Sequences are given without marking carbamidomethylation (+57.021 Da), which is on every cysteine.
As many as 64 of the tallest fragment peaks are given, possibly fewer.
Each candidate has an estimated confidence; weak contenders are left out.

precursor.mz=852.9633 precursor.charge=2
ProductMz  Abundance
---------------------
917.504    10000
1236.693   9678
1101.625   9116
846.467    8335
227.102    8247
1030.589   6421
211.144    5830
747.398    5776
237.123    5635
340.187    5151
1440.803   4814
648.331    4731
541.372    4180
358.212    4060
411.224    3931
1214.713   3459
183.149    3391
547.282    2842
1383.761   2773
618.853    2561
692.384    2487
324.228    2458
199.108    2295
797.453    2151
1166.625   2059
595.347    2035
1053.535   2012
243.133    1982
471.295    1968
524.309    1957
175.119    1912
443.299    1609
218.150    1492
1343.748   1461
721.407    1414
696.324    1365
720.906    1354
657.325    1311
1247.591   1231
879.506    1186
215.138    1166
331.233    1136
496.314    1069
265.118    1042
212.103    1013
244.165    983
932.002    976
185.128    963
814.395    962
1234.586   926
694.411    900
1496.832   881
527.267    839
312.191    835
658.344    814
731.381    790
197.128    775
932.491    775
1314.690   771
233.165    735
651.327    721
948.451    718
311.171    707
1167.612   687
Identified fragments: 175.119 y1, 185.128 int(IA), 199.108 int(PE-CO), 215.138 int(EI-CO), 227.102 int(PE), 237.123 a2, 243.133 int(EI), 265.118 b2, 340.187 int(PEI), 411.224 int(PEIA), 524.309 int(PEIAL), 547.282 y5, 595.347 int(PEIALA), 648.331 y6, 657.325 b6-H2O, 720.906 y14++, 721.407 y14++ isotope, 747.398 y7, 846.467 y8, 917.504 y9, 1030.589 y10, 1101.625 y11, 1214.713 y12, 1343.748 y13, 1383.761 b14-H2O, 1440.803 y14
Top hit: TYPEIALAVVTGSVER - 0.99
Monoisotopic mass: 1703.9094 Da; Intensity explained: 60%; Backbone bonds with an ion: 11 of 15; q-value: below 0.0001; Source protein: Transcriptional regulator (TetR/AcrR family) (acrR2, O67927); Position in protein: 146-161; Organism: Aquifex aeolicus

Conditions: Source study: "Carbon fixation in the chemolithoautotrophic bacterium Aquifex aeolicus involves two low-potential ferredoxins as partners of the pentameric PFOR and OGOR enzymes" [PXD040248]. Sample: Aquifex aeolicus. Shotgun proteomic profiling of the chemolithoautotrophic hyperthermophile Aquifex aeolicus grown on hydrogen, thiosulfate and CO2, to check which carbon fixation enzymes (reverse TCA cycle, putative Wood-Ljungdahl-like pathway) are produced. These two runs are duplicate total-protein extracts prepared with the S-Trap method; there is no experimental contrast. Experimental condition: strain: VF5; material: cells; medium: SME mineral medium with thiosulfate under H2/CO2; time: late exponential phase; extract: total protein extract (5% SDS), S-Trap digestion. Cleavage enzyme: trypsin. The measurements used Q Exactive as the mass spectrometer and HCD for fragmentation.